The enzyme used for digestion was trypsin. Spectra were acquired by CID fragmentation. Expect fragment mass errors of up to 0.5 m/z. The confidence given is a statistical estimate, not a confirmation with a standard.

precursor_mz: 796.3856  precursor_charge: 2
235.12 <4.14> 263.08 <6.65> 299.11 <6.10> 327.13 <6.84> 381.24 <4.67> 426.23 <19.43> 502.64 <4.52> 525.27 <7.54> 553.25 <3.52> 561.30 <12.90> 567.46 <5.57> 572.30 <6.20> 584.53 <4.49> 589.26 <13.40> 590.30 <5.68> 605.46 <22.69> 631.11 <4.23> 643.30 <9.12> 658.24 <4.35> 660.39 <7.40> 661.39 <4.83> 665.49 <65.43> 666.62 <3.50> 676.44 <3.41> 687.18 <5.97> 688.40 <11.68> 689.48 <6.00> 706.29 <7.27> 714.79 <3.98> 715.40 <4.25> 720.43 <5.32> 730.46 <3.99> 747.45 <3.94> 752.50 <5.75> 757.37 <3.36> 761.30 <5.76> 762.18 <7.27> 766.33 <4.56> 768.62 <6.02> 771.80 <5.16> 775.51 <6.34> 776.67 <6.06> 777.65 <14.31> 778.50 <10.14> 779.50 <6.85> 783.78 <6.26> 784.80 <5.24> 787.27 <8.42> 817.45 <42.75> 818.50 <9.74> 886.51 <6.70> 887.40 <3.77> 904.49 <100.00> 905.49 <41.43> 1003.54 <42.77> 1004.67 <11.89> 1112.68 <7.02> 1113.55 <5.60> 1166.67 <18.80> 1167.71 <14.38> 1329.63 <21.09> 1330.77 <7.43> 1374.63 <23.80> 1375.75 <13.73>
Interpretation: YVYYVSPDGSKDAK
Estimated confidence: almost certain, 99%
Chemical formula: C73H106N16O24
Mass error: +0.0 ppm
Source protein: Putative cell wall binding repeat-containing protein (SAMN02745229_04032, A0A1M6G673)
Residues: 1423-1436
Order taken from the database: Y1-V2, G9-D12, A13-K14
Peaks accounted for: 235.12 -> a2, 263.08 -> b2, 426.23 -> b3, 561.30 -> a4, 572.30 -> b4-NH3, 589.26 -> b4, 590.30 -> b4 isotope, 605.46 -> y6, 660.39 -> a5, 665.49 -> y12++, 688.40 -> b5, 689.48 -> b5 isotope, 720.43 -> y7, 747.45 -> a6, 757.37 -> b6-H2O, 775.51 -> b6, 787.27 -> p-H2O++, 817.45 -> y8, 818.50 -> y8 isotope, 886.51 -> y9-H2O, 904.49 -> y9, 905.49 -> y9 isotope, 1003.54 -> y10, 1004.67 -> y10 isotope, 1166.67 -> y11, 1167.71 -> y11 isotope, 1329.63 -> y12, 1330.77 -> y12 isotope, 1374.63 -> b12, 1375.75 -> b12 isotope